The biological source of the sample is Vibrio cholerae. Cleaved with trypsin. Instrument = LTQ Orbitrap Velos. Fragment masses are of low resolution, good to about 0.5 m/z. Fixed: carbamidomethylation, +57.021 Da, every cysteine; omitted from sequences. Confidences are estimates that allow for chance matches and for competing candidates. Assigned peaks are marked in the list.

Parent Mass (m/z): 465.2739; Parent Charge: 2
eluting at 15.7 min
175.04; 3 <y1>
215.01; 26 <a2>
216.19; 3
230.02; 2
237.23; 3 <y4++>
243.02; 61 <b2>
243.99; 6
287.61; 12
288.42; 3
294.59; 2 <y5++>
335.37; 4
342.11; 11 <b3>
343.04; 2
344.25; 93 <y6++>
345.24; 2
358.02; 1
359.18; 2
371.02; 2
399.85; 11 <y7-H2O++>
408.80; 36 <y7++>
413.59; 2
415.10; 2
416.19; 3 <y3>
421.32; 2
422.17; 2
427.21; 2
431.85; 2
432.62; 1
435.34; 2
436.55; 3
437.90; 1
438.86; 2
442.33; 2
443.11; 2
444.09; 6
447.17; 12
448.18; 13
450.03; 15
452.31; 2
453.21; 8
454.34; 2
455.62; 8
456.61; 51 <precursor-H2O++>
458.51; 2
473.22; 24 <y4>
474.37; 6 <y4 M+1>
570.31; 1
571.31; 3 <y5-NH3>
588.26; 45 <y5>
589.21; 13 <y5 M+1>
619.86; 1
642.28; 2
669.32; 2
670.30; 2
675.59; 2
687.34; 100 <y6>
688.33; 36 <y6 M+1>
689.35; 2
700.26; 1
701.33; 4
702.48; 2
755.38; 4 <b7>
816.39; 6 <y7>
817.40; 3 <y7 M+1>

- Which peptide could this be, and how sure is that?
  1. IEVDGKLR - 0.99

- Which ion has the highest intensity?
  Identity of m/z 687.34: y6 - the last 6 residues (VDGKLR), charge 1+.